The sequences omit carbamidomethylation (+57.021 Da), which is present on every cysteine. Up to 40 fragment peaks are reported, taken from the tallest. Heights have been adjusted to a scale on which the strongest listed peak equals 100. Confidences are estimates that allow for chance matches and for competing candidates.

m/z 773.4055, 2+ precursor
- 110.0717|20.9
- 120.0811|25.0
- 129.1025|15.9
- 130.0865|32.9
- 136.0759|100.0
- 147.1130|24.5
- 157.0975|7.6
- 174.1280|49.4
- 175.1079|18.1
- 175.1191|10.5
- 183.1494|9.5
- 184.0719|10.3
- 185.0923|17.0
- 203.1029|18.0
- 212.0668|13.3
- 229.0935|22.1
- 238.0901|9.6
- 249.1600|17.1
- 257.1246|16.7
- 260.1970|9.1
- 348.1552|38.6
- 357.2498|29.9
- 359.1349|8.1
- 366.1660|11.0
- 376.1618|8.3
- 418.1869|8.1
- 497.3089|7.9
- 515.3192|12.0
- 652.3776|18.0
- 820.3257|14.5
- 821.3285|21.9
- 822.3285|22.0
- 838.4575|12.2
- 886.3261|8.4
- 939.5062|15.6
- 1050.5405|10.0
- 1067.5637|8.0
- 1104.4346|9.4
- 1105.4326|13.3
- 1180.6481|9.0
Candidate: TTYLQTWHGTPLK
Reliability: uncertain, 50%
Lower-ranked matches: TTYIQTWHGTPLK [uncertain, 50%]
Precursor neutral mass: 1544.796 Da
Fragment ions (best match):
  110.0717 immonium H
  129.1025 y1-H2O
  130.0865 y1-NH3
  136.0759 immonium Y
  147.1130 y1
  175.1079 a2
  185.0923 b2-H2O
  203.1029 b2
  260.1970 y2
  348.1552 b3-H2O
  357.2498 y3
  366.1660 b3
  497.3089 y5-H2O
  515.3192 y5
  652.3776 y6
  838.4575 y7
  939.5062 y8
  1050.5405 y9-NH3
  1067.5637 y9
  1180.6481 y10

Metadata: Species sampled: Staphylococcus aureus. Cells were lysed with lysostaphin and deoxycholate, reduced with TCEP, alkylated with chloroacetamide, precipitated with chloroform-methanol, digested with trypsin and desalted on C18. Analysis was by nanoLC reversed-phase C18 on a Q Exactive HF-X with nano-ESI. Conditions of this sample: strain: SA191REV (sequence type 239); material: cells; medium: LB. Enzyme: trypsin.